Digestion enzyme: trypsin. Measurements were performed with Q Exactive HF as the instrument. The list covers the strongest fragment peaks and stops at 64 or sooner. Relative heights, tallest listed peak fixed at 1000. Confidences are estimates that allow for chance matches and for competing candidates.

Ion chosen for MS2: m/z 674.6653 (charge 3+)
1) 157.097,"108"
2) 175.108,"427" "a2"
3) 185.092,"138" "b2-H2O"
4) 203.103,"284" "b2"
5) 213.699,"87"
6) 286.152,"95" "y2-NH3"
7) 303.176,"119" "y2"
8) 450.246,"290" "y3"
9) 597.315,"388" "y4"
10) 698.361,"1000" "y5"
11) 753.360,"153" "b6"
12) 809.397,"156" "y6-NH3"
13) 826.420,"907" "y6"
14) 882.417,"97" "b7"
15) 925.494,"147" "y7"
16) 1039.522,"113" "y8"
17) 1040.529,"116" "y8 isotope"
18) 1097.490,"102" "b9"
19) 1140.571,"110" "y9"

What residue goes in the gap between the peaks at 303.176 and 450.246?
Here the gap is 147.070, a match for phenylalanine (F) with its residue mass of 147.068.

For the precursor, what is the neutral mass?
First m/z − 1.00728, then × 3: 2020.974 Da.

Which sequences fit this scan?
TTQERHETNVQTFFQR, 0.99

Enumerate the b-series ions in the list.
b2, b6, b7 and b9.